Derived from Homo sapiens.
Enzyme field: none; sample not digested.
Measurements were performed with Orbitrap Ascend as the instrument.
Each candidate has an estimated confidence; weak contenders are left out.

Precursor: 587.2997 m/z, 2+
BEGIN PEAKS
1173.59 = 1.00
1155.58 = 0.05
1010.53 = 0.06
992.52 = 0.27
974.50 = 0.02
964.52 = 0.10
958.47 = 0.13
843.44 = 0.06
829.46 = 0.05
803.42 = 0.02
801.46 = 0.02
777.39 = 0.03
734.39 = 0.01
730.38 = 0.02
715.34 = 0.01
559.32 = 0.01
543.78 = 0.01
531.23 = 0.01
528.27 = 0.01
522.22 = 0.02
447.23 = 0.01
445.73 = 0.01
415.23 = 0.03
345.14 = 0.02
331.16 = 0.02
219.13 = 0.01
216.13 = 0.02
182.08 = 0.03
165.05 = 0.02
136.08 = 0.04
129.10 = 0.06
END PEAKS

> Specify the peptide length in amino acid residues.
The peptide has 9 residues.

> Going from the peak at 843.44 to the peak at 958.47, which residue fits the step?
Spacing 115.03 -> aspartate (D), residue mass 115.03.

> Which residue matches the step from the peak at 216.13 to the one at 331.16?
The two peaks differ by 115.03; this matches aspartate (D), residue mass 115.03.

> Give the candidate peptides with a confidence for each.
SKDKRDVYY
Confidence: high, 99%

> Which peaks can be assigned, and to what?
immonium Y = 136.08, y1 = 182.08, b2 = 216.13, b3 = 331.16, y2 = 345.14, b7²⁺ = 415.23, y8²⁺ = 543.78, y5 = 715.34, b6 = 730.38, a7 = 801.46, b7 = 829.46, y6 = 843.44, y7 = 958.47, a8 = 964.52, b8-H2O = 974.50, b8 = 992.52, precursor = 1173.59

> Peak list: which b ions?
b2, b3, b6, b7 and b8.

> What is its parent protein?
tRNA (cytidine(32)/guanosine(34)-2'-O)-methyltransferase (FTSJ1, Q9UET6), residues 5 to 13.

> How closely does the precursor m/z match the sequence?
The deviation from the calculated m/z of 587.2986 is +1.9 ppm.